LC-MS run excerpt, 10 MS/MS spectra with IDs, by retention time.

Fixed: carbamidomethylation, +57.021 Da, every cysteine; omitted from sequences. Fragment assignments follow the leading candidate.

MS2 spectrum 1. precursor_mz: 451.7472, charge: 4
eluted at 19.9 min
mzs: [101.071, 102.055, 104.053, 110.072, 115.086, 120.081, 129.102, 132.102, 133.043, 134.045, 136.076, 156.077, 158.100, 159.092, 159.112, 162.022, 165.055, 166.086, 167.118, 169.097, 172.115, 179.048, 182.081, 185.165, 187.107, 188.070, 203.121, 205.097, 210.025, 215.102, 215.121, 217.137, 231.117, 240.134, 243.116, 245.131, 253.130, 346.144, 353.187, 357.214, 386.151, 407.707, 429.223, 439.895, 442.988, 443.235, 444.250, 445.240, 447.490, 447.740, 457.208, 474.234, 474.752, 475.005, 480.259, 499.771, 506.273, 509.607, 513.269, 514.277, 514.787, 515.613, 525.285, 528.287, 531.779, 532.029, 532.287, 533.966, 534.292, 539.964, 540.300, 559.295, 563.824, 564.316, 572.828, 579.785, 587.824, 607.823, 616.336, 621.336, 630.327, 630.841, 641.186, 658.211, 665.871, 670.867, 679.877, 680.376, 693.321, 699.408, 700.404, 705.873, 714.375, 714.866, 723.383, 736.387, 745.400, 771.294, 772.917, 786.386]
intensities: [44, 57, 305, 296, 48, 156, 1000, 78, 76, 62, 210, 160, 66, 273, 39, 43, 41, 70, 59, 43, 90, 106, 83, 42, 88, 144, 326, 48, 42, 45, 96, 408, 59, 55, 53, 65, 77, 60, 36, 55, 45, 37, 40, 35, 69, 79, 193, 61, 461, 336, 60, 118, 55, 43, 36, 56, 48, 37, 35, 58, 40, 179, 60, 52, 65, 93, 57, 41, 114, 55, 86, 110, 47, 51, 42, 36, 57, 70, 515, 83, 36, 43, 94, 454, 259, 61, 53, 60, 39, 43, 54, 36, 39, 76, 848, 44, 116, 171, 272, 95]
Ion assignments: 205.10 = y1, 587.82 = y9^2+, 616.34 = y10^2+, 665.87 = y11^2+, 444.25 = y11^3+, 723.38 = y12^2+, 772.92 = y13^2+, 515.61 = y13^3+, 559.30 = y14^3+, 474.23 = b4, 630.33 = b6, 736.39 = b13^2+, 533.97 = b14^3+, 607.82 = y10-NH3^2+, 714.38 = y12-H2O^2+, 714.87 = y12-NH3^2+, 243.12 = b2-NH3, 457.21 = b4-NH3, 447.49 = prec-NH3^4+, 346.14 = internal-MVD, 429.22 = internal-GQRS, 101.07 = immonium Q, 102.06 = immonium E, 104.05 = immonium M, 159.09 = immonium W, 447.74 = prec-NH3^4+ M+1
Peptide: KMVDVGGQRSERKKW, 99%
Precursor mass error: +1.3 ppm; Matched intensity: 39%; Organism: Homo sapiens; Neutral mass: 1802.960 Da

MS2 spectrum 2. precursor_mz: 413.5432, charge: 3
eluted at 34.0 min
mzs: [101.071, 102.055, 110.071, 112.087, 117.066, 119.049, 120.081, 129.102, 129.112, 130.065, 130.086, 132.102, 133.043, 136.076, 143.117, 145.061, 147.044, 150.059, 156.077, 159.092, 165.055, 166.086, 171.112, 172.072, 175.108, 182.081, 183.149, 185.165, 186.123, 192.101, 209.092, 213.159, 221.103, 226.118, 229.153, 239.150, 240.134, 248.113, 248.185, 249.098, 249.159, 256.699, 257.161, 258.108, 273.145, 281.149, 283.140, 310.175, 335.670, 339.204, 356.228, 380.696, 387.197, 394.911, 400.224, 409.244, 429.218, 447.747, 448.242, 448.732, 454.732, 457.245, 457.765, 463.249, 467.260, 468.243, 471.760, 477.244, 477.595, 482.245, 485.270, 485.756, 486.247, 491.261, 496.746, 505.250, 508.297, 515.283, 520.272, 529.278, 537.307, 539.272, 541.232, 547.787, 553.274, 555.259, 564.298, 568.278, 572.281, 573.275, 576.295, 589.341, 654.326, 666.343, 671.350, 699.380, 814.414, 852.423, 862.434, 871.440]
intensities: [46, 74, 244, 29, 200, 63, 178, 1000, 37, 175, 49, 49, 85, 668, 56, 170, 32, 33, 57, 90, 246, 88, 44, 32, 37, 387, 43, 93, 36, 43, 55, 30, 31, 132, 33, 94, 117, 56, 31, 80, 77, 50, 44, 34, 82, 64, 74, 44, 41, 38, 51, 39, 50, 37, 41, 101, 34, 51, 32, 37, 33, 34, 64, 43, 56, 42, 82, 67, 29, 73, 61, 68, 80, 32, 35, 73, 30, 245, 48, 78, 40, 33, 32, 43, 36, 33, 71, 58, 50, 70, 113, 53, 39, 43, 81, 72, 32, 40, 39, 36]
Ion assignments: 182.08 = y1, 281.15 = y2, 409.24 = y3, 537.31 = y4, 666.34 = y5, 852.42 = y6, 547.79 = y8^2+, 576.30 = y9^2+, 145.06 = b2, 387.20 = b4, 573.28 = b5, 529.28 = b9^2+, 520.27 = y4-NH3, 482.25 = y7-NH3^2+, 539.27 = y8-NH3^2+, 555.26 = b5-H2O, 117.07 = a2, 356.23 = internal-QKV, 485.27 = internal-EQKV, 486.25 = internal-GNKW, 572.28 = internal-KWEQ, 101.07 = immonium Q, 102.06 = immonium E, 136.08 = immonium Y, 159.09 = immonium W
Peptide: SGNKWEQKVY, 99%
Precursor mass error: -1.1 ppm; Matched intensity: 32%; Organism: Homo sapiens; Neutral mass: 1237.608 Da

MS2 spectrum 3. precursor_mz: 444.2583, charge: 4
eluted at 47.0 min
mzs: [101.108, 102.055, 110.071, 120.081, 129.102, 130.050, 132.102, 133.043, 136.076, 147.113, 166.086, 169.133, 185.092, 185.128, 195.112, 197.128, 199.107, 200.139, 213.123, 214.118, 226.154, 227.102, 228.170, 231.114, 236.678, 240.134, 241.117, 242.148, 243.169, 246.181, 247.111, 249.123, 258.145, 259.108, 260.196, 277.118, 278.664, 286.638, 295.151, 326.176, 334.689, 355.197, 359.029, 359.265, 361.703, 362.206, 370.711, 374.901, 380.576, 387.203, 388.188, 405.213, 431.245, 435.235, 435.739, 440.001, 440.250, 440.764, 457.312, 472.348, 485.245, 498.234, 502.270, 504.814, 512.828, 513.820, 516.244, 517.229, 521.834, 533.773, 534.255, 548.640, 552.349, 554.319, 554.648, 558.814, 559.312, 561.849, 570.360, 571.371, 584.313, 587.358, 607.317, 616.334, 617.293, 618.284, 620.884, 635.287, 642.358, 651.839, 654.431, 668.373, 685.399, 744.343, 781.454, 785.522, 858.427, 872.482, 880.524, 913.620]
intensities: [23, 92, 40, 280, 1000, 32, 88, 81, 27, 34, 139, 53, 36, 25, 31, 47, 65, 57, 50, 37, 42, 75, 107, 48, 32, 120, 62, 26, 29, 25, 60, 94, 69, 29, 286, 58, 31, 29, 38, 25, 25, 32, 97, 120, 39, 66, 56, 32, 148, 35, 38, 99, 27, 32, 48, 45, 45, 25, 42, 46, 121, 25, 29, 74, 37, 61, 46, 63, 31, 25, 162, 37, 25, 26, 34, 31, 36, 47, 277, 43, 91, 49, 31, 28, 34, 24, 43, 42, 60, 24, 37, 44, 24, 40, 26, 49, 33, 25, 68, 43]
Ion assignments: 132.10 = y1, 260.20 = y2, 359.27 = y3, 472.35 = y4, 236.68 = y4^2+, 785.52 = y7, 913.62 = y8, 457.31 = y8^2+, 521.83 = y9^2+, 570.36 = y10^2+, 380.58 = y10^3+, 620.88 = y11^2+, 685.40 = y12^2+, 258.15 = b2, 405.21 = b3, 534.26 = b4, 651.84 = b11^2+, 243.17 = y2-NH3, 512.83 = y9-H2O^2+, 561.85 = y10-NH3^2+, 240.13 = b2-H2O, 241.12 = b2-NH3, 387.20 = b3-H2O, 388.19 = b3-NH3, 516.24 = b4-H2O, 517.23 = b4-NH3, 617.29 = b5-H2O, 101.11 = a1, 440.00 = prec-NH3^4+, 355.20 = internal-PEK, 668.37 = internal-PEKANK, 102.06 = immonium E, 120.08 = immonium F, 440.25 = prec-NH3^4+ M+1
Peptide: KEFETPEKANKIVKL, 99%
Precursor mass error: +0.3 ppm; Matched intensity: 40%; Organism: Homo sapiens; Neutral mass: 1773.004 Da

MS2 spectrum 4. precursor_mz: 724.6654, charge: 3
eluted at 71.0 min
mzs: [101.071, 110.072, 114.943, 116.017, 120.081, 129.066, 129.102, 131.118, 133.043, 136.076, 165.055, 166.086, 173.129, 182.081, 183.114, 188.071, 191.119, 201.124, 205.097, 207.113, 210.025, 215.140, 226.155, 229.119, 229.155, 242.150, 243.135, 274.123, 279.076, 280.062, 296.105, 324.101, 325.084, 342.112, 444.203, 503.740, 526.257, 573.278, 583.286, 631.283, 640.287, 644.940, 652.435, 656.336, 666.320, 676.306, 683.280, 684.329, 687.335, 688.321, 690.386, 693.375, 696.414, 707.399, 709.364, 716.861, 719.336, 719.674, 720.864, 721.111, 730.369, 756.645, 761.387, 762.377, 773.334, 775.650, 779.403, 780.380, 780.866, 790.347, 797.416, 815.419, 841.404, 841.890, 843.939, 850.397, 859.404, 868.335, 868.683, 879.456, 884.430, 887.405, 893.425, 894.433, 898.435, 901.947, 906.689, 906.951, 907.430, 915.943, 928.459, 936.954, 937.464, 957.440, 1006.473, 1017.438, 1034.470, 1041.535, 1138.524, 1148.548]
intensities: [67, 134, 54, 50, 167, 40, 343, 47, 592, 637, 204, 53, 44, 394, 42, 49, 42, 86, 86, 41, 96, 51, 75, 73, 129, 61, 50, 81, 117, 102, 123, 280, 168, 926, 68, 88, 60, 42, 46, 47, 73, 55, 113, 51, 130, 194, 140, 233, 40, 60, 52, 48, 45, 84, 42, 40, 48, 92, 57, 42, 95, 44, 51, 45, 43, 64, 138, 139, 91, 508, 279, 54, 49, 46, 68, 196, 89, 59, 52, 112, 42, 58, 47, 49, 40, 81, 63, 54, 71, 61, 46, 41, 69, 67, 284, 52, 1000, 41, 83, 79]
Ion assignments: 182.08 = y1, 342.11 = y2, 1138.52 = y10, 676.31 = b6, 790.35 = b7, 887.41 = b8, 444.20 = b8^2+, 1034.47 = b9, 687.34 = b12^2+, 859.40 = b16^2+, 915.94 = b17^2+, 324.10 = y2-H2O, 1017.44 = b9-NH3, 850.40 = b16-H2O^2+, 907.43 = b17-NH3^2+, 191.12 = a2, 1006.47 = a9, 215.14 = internal-TI, 226.16 = internal-PK, 274.12 = internal-IC, 583.29 = internal-PKNADG, 120.08 = immonium F, 133.04 = immonium C(cam), 136.08 = immonium Y
Peptide: AFERGDNPFPKNADGTICY, 99%
Precursor mass error: +0.1 ppm; Matched intensity: 50%; Organism: Homo sapiens; Neutral mass: 2170.974 Da

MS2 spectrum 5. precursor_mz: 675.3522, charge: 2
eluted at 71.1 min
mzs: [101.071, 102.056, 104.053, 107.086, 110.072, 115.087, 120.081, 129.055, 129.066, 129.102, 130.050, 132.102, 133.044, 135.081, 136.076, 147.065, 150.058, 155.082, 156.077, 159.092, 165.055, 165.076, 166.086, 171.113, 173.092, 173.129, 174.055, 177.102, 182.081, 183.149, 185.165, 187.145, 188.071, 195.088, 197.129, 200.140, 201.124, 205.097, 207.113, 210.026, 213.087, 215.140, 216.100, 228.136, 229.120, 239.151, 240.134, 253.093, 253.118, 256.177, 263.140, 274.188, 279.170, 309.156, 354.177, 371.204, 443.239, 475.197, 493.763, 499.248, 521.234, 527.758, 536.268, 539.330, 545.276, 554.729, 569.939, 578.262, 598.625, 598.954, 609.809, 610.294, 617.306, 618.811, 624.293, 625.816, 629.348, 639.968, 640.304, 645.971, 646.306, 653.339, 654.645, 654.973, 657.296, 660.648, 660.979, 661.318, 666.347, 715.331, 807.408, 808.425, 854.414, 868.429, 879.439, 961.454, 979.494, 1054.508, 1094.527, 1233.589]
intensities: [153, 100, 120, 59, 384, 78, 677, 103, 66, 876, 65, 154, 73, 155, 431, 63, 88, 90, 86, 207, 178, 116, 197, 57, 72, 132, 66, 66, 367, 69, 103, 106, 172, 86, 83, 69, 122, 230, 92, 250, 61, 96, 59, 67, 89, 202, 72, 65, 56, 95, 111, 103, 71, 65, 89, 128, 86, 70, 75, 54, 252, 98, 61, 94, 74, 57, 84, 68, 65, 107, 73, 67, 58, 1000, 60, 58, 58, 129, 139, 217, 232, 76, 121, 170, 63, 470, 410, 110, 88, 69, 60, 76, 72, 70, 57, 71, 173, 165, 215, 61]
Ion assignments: 132.10 = y1, 279.17 = y2, 807.41 = y6, 979.49 = y8, 1094.53 = y9, 625.82 = y10^2+, 256.18 = b2, 371.20 = b3, 443.24 = b7^2+, 536.27 = b9^2+, 609.81 = b10^2+, 1233.59 = y10-NH3, 617.31 = y10-NH3^2+, 239.15 = b2-NH3, 354.18 = b3-NH3, 263.14 = b5-H2O^2+, 868.43 = b7-NH3, 499.25 = b8-NH3^2+, 1054.51 = b9-NH3, 527.76 = b9-NH3^2+, 666.35 = prec-H2O^2+, 102.06 = immonium E, 120.08 = immonium F, 159.09 = immonium W
Peptide: VRDATWREGFL, 99%
Precursor mass error: +0.8 ppm; Matched intensity: 22%; Organism: Homo sapiens; Neutral mass: 1348.690 Da

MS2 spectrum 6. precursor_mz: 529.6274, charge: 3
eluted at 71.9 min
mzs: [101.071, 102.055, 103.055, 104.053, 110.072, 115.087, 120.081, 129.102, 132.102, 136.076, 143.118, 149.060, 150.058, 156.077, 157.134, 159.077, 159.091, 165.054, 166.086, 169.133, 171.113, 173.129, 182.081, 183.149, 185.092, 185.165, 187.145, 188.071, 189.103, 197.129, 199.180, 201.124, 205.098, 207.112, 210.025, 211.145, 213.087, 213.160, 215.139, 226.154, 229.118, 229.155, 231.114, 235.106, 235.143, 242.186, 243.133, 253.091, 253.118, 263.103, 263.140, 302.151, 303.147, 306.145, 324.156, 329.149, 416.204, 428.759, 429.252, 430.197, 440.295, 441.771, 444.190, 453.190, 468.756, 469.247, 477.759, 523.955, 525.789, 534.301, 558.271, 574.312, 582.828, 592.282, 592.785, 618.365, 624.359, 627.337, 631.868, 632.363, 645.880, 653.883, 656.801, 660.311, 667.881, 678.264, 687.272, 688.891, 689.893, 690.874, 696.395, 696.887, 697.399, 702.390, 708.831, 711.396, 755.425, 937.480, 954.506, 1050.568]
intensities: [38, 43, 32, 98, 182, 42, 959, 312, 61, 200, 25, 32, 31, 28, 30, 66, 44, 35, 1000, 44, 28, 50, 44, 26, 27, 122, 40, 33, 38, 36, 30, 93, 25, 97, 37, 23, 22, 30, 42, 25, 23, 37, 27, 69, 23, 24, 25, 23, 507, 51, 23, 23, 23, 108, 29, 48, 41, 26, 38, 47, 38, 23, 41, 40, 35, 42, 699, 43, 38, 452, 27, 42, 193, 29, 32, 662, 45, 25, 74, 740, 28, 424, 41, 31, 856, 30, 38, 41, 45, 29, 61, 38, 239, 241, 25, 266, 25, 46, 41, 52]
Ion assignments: 166.09 = y1, 253.12 = y2, 324.16 = y3, 229.12 = b2, 954.51 = b8, 477.76 = b8^2+, 534.30 = b9^2+, 582.83 = b10^2+, 632.36 = b11^2+, 667.88 = b12^2+, 711.40 = b13^2+, 235.11 = y2-H2O, 306.15 = y3-H2O, 937.48 = b8-NH3, 468.76 = b8-H2O^2+, 469.25 = b8-NH3^2+, 1050.57 = b9-NH3, 525.79 = b9-NH3^2+, 574.31 = b10-NH3^2+, 702.39 = b13-H2O^2+, 201.12 = a2, 523.96 = prec-NH3^3+, 143.12 = internal-VA-CO, 159.08 = internal-AS, 169.13 = internal-PV-CO, 171.11 = internal-VA, 183.15 = internal-LP-CO, 197.13 = internal-PV, 211.15 = internal-LP, 101.07 = immonium Q, 102.06 = immonium E, 120.08 = immonium F
Peptide: VERLRQGDLPVASF, 99%
Precursor mass error: +1.7 ppm; Matched intensity: 61%; Organism: Homo sapiens; Neutral mass: 1585.860 Da

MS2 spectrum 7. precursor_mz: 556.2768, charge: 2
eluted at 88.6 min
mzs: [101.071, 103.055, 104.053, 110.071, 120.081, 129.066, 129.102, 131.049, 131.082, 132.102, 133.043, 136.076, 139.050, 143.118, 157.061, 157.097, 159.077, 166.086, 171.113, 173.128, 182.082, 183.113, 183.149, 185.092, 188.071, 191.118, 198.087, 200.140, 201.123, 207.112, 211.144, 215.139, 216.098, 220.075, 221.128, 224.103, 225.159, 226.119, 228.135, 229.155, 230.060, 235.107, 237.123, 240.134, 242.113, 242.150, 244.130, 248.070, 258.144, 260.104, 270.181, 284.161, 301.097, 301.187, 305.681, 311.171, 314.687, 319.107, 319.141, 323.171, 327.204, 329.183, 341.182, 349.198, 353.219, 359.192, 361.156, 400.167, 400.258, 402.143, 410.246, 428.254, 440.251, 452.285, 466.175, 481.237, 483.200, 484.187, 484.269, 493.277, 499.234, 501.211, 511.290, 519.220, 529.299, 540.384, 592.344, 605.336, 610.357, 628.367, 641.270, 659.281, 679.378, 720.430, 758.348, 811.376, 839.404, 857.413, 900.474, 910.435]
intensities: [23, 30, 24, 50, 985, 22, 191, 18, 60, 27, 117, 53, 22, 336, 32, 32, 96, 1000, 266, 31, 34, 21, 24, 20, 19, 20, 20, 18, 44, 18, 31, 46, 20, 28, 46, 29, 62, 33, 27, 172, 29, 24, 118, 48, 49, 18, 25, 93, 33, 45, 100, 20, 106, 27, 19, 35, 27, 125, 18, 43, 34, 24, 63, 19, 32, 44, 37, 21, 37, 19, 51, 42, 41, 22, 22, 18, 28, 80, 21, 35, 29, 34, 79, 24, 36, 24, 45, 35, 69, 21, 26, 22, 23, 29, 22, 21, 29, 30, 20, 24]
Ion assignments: 166.09 = y1, 237.12 = y2, 484.19 = y4, 171.11 = b2, 270.18 = b3, 327.20 = b4, 428.25 = b5, 529.30 = b6, 628.37 = b7, 466.18 = y4-H2O, 511.29 = b6-H2O, 610.36 = b7-H2O, 857.41 = b9-H2O, 143.12 = a2, 400.26 = a5, 129.10 = internal-VG-CO, 131.08 = internal-GT-CO, 157.10 = internal-VG, 159.08 = internal-GT, 173.13 = internal-TV-CO, 183.11 = internal-TV-H2O, 201.12 = internal-TV, 220.08 = internal-CS-CO, 230.06 = internal-CS-H2O, 240.13 = internal-VGT-H2O, 248.07 = internal-CS, 258.14 = internal-VGT, 260.10 = internal-VC, 301.10 = internal-CSA-H2O, 319.11 = internal-CSA, 359.19 = internal-VGTT, 361.16 = internal-TVC, 120.08 = immonium F, 133.04 = immonium C(cam)
Peptide: GLVGTTVCSAF, 99%
Precursor mass error: +1.0 ppm; Matched intensity: 68%; Organism: Homo sapiens; Neutral mass: 1110.539 Da

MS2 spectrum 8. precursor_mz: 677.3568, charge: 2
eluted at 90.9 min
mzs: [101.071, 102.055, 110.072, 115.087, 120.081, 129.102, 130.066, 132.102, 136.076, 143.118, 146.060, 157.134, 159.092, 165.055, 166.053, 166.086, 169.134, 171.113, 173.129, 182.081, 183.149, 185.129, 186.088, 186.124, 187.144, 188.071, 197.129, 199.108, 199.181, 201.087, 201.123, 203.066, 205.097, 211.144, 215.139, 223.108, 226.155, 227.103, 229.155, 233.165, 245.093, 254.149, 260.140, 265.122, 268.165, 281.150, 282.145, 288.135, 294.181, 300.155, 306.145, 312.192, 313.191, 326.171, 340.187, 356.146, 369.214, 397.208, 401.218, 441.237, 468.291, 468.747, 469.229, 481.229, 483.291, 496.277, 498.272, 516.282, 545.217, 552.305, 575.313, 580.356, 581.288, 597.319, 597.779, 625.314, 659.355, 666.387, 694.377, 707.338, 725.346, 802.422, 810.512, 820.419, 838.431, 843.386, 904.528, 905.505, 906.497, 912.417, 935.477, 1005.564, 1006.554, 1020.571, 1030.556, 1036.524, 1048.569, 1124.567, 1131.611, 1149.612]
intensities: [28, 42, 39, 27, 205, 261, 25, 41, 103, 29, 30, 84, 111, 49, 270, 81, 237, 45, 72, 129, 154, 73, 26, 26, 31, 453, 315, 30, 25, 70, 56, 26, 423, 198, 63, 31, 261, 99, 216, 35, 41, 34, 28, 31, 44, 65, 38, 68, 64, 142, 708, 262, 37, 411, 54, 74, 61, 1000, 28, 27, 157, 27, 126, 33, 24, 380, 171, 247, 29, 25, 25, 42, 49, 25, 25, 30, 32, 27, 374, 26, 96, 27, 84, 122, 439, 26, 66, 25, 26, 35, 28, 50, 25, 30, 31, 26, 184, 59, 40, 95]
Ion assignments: 205.10 = y1, 306.15 = y2, 516.28 = y4, 725.35 = b7, 838.43 = b8, 935.48 = b9, 1048.57 = b10, 1149.61 = b11, 575.31 = b11^2+, 288.14 = y2-H2O, 401.22 = y3-H2O, 498.27 = y4-H2O, 707.34 = b7-H2O, 820.42 = b8-H2O, 1030.56 = b10-H2O, 1131.61 = b11-H2O, 1020.57 = a10, 294.18 = internal-PLT-H2O, 312.19 = internal-PLT, 340.19 = internal-EIP, 356.15 = internal-PEE, 469.23 = internal-PEEI, 694.38 = internal-PKPEEI, 102.06 = immonium E, 159.09 = immonium W
Peptide: GSPKPEEIPLTW, 90%
Precursor mass error: +1.1 ppm; Matched intensity: 35%; Organism: Homo sapiens; Neutral mass: 1352.699 Da

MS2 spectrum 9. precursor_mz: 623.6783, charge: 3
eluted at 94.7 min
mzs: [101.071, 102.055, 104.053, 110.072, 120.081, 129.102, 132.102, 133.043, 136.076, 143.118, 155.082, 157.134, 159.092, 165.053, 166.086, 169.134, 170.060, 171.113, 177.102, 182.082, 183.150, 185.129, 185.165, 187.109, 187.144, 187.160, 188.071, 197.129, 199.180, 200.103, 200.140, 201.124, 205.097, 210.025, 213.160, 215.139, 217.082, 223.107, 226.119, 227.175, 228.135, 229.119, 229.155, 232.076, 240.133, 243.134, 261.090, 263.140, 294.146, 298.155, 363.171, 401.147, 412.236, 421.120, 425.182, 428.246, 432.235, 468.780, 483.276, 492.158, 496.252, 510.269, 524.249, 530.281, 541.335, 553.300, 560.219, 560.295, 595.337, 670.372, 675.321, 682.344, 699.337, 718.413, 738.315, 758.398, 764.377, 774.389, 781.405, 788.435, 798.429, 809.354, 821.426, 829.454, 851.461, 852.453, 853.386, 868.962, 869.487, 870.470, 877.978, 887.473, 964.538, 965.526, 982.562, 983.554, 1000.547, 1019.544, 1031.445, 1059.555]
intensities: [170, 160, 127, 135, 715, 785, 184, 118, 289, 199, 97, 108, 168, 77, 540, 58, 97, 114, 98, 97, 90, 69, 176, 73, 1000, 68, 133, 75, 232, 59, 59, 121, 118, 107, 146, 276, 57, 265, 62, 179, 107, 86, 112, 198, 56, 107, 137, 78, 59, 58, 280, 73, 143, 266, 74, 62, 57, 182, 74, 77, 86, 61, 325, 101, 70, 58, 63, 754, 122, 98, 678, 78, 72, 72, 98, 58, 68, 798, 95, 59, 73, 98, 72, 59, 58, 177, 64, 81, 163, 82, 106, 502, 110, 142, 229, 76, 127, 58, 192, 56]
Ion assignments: 205.10 = y1, 432.24 = y3, 560.30 = y4, 675.32 = y5, 774.39 = y6, 887.47 = y7, 200.10 = b2, 798.43 = b7, 982.56 = b9, 553.30 = b5-NH3, 682.34 = b6-NH3, 781.41 = b7-NH3, 851.46 = b8-H2O, 852.45 = b8-NH3, 964.54 = b9-H2O, 965.53 = b9-NH3, 101.07 = a1, 102.06 = immonium E, 159.09 = immonium W
Peptide: QALEKEVAIIVDQRAW, 99%
Precursor mass error: -1.4 ppm; Matched intensity: 27%; Organism: Homo sapiens; Neutral mass: 1868.013 Da

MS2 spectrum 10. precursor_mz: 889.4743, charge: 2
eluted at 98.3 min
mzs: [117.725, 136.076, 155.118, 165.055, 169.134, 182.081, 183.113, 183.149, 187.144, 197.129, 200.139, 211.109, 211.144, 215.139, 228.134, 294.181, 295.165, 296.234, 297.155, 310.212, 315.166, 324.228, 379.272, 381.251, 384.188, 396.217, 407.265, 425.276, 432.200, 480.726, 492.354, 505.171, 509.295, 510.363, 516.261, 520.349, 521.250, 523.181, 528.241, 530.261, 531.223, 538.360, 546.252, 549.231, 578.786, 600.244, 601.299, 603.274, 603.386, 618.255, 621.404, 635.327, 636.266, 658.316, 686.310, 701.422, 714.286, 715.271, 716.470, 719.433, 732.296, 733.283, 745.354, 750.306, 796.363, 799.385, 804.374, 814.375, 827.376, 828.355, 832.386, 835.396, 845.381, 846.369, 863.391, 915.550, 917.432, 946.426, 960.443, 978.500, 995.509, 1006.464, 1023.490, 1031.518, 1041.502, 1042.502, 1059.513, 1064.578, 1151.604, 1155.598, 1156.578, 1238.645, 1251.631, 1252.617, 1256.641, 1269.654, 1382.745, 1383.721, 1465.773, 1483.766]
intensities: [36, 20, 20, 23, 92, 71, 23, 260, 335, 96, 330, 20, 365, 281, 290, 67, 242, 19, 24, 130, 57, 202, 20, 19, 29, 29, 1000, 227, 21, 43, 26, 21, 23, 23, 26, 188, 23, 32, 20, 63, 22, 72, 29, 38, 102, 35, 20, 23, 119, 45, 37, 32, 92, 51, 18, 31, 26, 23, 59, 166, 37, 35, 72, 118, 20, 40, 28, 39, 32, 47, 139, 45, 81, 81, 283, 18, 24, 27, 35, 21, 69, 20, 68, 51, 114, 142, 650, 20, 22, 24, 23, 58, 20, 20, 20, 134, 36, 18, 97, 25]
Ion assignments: 182.08 = y1, 295.17 = y2, 396.22 = y3, 509.30 = y4, 719.43 = y6, 915.55 = y8, 228.13 = b2, 315.17 = b3, 546.25 = b6, 603.27 = b7, 750.31 = b8, 863.39 = b9, 960.44 = b10, 1059.51 = b11, 1156.58 = b12, 1269.65 = b13, 1382.75 = b14, 1483.77 = b15, 701.42 = y6-H2O, 211.11 = b2-NH3, 297.16 = b3-H2O, 384.19 = b4-H2O, 528.24 = b6-H2O, 686.31 = b8-CH4SO, 732.30 = b8-H2O, 733.28 = b8-NH3, 845.38 = b9-H2O, 846.37 = b9-NH3, 995.51 = b11-CH4SO, 1041.50 = b11-H2O, 1251.63 = b13-H2O, 1252.62 = b13-NH3, 1465.77 = b15-H2O, 200.14 = a2, 835.40 = a9, 1031.52 = a11, 294.18 = internal-PVP, 310.21 = internal-LPV, 324.23 = internal-PLL, 407.27 = internal-LPVP, 425.28 = internal-PLLT, 520.35 = internal-PVPLL, 538.36 = internal-PLLTI, 136.08 = immonium Y, 1042.50 = b11-H2O M+1
Peptide: NISSGSGM(ox)LPVPLLTIY, 99%
Precursor mass error: +0.5 ppm; Matched intensity: 62%; Organism: Homo sapiens; Neutral mass: 1776.934 Da

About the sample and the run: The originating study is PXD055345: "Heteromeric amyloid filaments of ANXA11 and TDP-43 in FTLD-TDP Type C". Sample source (organism): Homo sapiens. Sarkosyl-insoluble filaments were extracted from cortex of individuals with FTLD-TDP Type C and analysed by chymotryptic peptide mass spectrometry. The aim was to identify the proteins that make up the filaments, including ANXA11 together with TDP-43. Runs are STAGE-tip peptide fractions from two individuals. Sample details: material: prefrontal cortex, sarkosyl-insoluble filament extract; clinical group: FTLD-TDP type C; extract: sarkosyl-insoluble, chymotrypsin digest; fraction: 3. Enzyme used for proteolysis: chymotrypsin. Spectra were acquired by HCD fragmentation; the instrument was Q Exactive Plus.